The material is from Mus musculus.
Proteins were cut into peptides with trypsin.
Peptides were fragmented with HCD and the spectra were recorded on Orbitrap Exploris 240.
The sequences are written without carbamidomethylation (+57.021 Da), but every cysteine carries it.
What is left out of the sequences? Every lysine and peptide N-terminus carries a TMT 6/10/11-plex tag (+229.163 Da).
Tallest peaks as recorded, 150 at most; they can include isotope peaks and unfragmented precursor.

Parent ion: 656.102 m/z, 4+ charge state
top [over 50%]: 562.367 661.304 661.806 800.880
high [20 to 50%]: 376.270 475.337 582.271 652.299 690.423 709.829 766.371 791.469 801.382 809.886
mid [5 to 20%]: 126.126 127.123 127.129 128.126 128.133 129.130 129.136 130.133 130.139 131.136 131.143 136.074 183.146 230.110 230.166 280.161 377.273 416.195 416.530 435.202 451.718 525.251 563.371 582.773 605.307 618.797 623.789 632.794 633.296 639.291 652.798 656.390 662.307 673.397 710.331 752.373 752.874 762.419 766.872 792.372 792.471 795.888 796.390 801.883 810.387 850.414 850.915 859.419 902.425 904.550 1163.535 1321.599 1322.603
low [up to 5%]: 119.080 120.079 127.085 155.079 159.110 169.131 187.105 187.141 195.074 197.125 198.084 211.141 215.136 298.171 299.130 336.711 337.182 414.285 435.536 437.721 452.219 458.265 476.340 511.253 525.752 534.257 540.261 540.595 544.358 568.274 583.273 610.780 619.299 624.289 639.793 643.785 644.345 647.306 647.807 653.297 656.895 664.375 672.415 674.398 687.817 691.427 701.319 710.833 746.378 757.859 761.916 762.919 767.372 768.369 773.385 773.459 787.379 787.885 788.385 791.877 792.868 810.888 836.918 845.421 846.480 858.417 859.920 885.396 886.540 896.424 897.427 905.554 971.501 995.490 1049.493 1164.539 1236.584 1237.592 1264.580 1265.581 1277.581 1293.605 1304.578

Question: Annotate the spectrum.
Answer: 120.079 = imm F, 126.126 = tag reporter, 127.085 = int GP-CO, 127.123 = tag reporter, 127.129 = tag reporter, 128.126 = tag reporter, 128.133 = tag reporter, 129.130 = tag reporter, 129.136 = tag reporter, 130.133 = tag reporter, 130.139 = tag reporter, 131.136 = tag reporter, 131.143 = tag reporter, 155.079 = int GP, 159.110 = int SV-CO, 183.146 = int PL-CO, 187.105 = int SV, 187.141 = int LT-CO, 197.125 = int LT-H2O, 211.141 = int PL, 215.136 = int LT, 230.110 = int TQ, 230.166 = tag ion, 280.161 = int PLS-H2O, 298.171 = int PLS, 336.711 = y4-H2O²⁺, 376.270 = y1, 377.273 = y1+i, 451.718 = b5²⁺, 452.219 = b5²⁺+i, 475.337 = y2, 476.340 = y2+i, 525.251 = b6²⁺, 525.752 = b6²⁺+i, 544.358 = y3-H2O, 562.367 = y3, 563.371 = y3+i, 582.271 = b7²⁺, 582.773 = b7²⁺+i, 583.273 = b7²⁺+2i, 623.789 = b8-H2O²⁺, 624.289 = b8-H2O²⁺+i, 632.794 = b8²⁺, 633.296 = b8²⁺+i, 644.345 = b3, 652.299 = b9-H2O²⁺, 652.798 = b9-H2O²⁺+i, 653.297 = b9-H2O²⁺+2i, 661.304 = b9²⁺, 661.806 = b9²⁺+i, 662.307 = b9²⁺+2i, 672.415 = y4-H2O, 673.397 = y4-NH3, 674.398 = y4-NH3+i, 690.423 = y4, 691.427 = y4+i, 701.319 = b10-NH3²⁺, 709.829 = b10²⁺, 710.331 = b10²⁺+i, 710.833 = b10²⁺+2i, 757.859 = b11-NH3²⁺, 766.371 = b11²⁺, 766.872 = b11²⁺+i, 767.372 = b11²⁺+2i, 773.385 = b4, 773.459 = y5-H2O, 791.469 = y5, 792.471 = y5+i, 800.880 = b12-H2O²⁺, 801.382 = b12-H2O²⁺+i, 801.883 = b12-H2O²⁺+2i, 809.886 = b12²⁺, 810.387 = b12²⁺+i, 810.888 = b12²⁺+2i, 850.414 = b13-H2O²⁺, 850.915 = b13-H2O²⁺+i, 859.419 = b13²⁺, 859.920 = b13²⁺+i, 885.396 = b5-NH3, 886.540 = y6-H2O, 902.425 = b5, 904.550 = y6, 905.554 = y6+i, 1049.493 = b6, 1163.535 = b7, 1164.539 = b7+i, 1236.584 = a8, 1237.592 = a8+i, 1264.580 = b8, 1265.581 = b8+i, 1293.605 = a9, 1304.578 = b9-NH3, 1321.599 = b9, 1322.603 = b9+i

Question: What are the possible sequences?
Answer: {"REEEEFNTGPLSVLTQSVK": "high, 99%"}

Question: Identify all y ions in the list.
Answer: y1, y2, y3, y4, y5 and y6.

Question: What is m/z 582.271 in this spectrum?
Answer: The ion at m/z 582.271 is b7²⁺, corresponding to the first 7 residues (REEEEFN), charge 2+.

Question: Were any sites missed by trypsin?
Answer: 1 missed: after R1.

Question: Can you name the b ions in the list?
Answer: b3, b4, b5, b6, b7, b8, b9, b10, b11, b12 and b13.